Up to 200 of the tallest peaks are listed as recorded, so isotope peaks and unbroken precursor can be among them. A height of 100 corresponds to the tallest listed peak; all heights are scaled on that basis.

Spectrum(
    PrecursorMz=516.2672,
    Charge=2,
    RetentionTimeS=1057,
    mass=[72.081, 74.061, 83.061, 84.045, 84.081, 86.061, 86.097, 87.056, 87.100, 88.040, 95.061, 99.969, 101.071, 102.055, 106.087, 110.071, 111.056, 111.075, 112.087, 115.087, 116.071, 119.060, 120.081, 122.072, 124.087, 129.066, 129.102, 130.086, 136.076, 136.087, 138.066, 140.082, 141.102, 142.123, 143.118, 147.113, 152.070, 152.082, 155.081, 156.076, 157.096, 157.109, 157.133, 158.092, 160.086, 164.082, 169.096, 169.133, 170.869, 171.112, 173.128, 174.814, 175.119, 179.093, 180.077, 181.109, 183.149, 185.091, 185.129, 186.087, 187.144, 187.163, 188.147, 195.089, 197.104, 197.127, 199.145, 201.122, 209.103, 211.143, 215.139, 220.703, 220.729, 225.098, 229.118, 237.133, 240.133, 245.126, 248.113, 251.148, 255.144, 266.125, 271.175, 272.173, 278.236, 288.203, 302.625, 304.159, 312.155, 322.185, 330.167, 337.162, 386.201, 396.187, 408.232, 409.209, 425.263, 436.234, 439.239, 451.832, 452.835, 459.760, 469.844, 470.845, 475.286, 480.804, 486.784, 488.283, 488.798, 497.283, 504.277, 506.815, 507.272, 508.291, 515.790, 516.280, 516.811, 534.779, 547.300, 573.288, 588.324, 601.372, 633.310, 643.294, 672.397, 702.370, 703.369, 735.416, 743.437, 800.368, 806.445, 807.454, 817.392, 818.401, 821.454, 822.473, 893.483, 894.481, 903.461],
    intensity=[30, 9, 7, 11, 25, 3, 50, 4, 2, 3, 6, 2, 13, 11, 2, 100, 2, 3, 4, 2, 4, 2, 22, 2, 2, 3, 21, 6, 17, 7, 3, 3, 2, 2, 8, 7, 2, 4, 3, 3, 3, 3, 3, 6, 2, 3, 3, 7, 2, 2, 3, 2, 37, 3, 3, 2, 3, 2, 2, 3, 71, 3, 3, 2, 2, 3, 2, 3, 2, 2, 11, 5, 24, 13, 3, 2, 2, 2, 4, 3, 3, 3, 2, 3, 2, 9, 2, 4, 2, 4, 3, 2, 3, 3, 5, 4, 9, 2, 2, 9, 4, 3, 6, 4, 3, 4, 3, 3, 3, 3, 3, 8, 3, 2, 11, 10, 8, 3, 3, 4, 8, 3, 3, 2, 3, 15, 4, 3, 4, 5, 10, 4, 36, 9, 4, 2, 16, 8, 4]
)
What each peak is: 175.119 y1+ +R, 288.203 y2+ +L, 425.263 y3+ +H, 588.324 y4+ +Y, 702.370 y5+ +N, 817.392 y6+ +D, 215.139 b2+ +TL, 330.167 b3+ +D, 157.109 y1-H2O+, 158.092 y1-NH3+, 271.175 y2-NH3+, 408.232 y3-NH3+, 800.368 y6-NH3+, 197.127 b2-H2O+, 312.155 b3-H2O+, 74.061 a1+, 187.144 a2+, 201.122 LD-CO internal, 229.118 LD internal, 251.148 HL internal, 86.097 Imm-L/I, 87.056 Imm-N, 88.040 Imm-D, 110.071 Imm-H, 112.087 Imm-R-NH3, 136.076 Imm-Y, 87.100 Imm-L/I 13C, 111.075 Imm-H 13C, 188.147 a2+ 13C, 703.369 y5+ 13C, 818.401 y6+ 13C
Proposed sequence: TLDNYHLR
How sure: 0.99
Competing matches: none
Mods: none; Precursor error: +0.2 ppm; Intensity explained: 45%; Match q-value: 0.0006; Source protein: Small ribosomal subunit protein eS1 (RPS3A, O97313); Residues: 129-136; Organism: Plasmodium falciparum; Stretches of unproven order: T1-L2

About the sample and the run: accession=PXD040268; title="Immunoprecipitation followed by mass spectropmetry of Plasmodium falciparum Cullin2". The sample was prepared from Plasmodium falciparum 3D7. Sample conditions: material: asexual blood-stage parasites (saponin-isolated); extract: anti-HA immunoprecipitate. Digested with trypsin. Instrument used: Q Exactive HF. Fragmentation used: HCD.